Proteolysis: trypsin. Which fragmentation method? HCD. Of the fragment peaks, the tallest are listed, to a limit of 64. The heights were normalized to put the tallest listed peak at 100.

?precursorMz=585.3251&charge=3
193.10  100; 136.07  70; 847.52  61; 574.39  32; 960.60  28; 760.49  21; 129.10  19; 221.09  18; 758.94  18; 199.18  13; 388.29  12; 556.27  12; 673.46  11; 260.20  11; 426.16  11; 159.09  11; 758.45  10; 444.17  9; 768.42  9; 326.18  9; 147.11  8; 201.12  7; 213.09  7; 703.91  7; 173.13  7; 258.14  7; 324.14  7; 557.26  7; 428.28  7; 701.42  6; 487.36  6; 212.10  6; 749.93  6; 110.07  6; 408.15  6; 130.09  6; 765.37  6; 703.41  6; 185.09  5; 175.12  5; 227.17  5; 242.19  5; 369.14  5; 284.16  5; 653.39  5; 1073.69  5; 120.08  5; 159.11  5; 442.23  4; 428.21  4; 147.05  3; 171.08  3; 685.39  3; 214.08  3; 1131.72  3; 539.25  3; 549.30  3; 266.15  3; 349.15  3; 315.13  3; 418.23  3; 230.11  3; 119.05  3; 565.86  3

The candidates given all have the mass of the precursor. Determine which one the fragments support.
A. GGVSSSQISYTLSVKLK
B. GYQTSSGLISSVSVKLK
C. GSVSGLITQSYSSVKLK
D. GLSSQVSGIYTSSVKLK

Candidate B.

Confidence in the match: confident, 99%
Matched peaks:
| m/z | ion |
|---|---|
| 129.10 | y1-H2O |
| 130.09 | y1-NH3 |
| 136.07 | imm. Y |
| 147.11 | y1 |
| 173.13 | IS-CO internal |
| 193.10 | a2 |
| 199.18 | LI-CO internal |
| 201.12 | IS internal |
| 212.10 | QT-H2O internal |
| 221.09 | b2 |
| 227.17 | LI internal |
| 230.11 | QT internal |
| 242.19 | y2-H2O |
| 258.14 | SGL internal |
| 260.20 | y2 |
| 349.15 | b3 |
| 388.29 | y3 |
| 428.28 | SVKL internal |
| 487.36 | y4 |
| 565.86 | y11++ |
| 574.39 | y5 |
| 673.46 | y6 |
| 703.41 | y14++ |
| 703.91 | y14++ isotope |
| 758.45 | y15-H2O++ |
| 758.94 | y15-NH3++ |
| 760.49 | y7 |
| 847.52 | y8 |
| 960.60 | y9 |
| 1073.69 | y10 |